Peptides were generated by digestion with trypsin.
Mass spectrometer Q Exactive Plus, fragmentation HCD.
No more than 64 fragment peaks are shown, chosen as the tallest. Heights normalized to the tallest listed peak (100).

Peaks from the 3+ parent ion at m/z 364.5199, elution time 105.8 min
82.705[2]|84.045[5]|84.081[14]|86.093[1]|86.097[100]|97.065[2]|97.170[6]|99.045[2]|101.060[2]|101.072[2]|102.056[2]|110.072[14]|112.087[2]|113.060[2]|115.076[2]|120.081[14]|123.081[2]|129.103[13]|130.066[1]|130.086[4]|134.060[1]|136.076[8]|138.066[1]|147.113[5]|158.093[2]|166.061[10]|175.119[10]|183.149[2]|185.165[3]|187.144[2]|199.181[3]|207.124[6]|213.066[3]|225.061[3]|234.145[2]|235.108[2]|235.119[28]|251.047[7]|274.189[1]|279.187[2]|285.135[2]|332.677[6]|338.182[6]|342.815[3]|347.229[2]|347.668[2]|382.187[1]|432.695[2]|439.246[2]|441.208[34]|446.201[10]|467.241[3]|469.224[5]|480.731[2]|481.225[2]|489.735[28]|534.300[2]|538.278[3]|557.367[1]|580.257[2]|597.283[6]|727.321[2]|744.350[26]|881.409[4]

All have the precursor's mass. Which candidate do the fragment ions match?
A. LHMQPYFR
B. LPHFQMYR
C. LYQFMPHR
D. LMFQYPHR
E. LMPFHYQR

LPHFQMYR (B). For the b and y ions, the match counts are 3 for A, 8 for B, 2 for C, 2 for D and 2 for E.

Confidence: firm
Identified fragments: Q-17 immonium at 84.045; L/I immonium at 86.097; Q immonium at 101.072; H immonium at 110.072; R-17 immonium at 112.087; F immonium at 120.081; Y immonium at 136.076; y_1-17 at 158.093; y_1 at 175.119; a_2 at 183.149; internal PH-28 at 207.124; internal PH at 235.119; internal HF at 285.135; y_2 at 338.182; internal PHF at 382.187; y_6-17^2+ at 432.695; y_6^2+ at 441.208; y_3 at 469.224; y_7-17^2+ at 481.225; y_7^2+ at 489.735; y_4-17 at 580.257; y_4 at 597.283; y_5-17 at 727.321; y_5 at 744.350; y_6 at 881.409